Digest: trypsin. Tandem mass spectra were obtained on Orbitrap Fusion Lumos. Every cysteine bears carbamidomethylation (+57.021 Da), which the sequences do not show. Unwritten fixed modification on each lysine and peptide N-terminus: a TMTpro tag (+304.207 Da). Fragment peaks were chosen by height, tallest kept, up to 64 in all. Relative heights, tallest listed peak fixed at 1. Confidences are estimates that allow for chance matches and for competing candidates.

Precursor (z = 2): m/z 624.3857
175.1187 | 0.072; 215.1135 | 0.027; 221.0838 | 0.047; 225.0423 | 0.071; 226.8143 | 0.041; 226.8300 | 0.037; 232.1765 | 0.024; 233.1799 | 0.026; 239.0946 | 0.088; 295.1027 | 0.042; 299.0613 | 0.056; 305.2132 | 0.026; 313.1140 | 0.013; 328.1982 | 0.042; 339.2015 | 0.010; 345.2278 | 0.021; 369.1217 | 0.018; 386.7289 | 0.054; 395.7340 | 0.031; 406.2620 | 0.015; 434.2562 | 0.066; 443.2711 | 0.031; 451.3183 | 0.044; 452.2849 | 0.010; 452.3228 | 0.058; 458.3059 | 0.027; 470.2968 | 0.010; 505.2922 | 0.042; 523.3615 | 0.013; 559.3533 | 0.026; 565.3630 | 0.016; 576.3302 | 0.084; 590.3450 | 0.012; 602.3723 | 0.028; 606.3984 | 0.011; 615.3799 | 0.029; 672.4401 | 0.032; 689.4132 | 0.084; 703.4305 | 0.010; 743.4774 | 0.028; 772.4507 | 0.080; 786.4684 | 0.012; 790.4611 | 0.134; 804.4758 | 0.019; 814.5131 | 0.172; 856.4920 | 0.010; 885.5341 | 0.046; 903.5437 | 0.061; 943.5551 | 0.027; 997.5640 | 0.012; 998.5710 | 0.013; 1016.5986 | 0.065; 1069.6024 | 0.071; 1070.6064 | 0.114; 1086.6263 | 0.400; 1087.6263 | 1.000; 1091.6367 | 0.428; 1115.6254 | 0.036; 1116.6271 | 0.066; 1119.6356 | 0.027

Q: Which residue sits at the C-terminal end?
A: The residue is arginine (R).

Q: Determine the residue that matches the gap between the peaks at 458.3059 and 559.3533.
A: The residue matching the gap of 101.0474 is threonine (T), residue mass 101.0477.

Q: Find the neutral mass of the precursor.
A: The expression (m/z − 1.00728) × 2 evaluates to 1246.757 Da.

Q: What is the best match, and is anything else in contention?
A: EAALTLLGR, probability 99%

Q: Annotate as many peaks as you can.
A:
814.5131,y8
790.4611,b5
576.3302,b3
689.4132,b4
772.4507,b5-H2O
175.1187,y1
434.2562,b1
903.5437,b6
885.5341,b6-H2O
328.1982,y3-NH3
505.2922,b2
672.4401,y6
615.3799,precursor-H2O²⁺
743.4774,y7
215.1135,y2-NH3
458.3059,y4
305.2132,intact tag
559.3533,y5
345.2278,y3
406.2620,a1

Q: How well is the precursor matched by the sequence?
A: The calculated m/z equals 624.3858; accordingly, the error equals -0.1 ppm.

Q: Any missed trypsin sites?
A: No site was missed.

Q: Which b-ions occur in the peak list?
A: b1, b2, b3, b4, b5 and b6.

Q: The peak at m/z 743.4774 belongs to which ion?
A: The peak at m/z 743.4774 is assigned to y7, which represents the last 7 residues (ALTLLGR), charge 1+.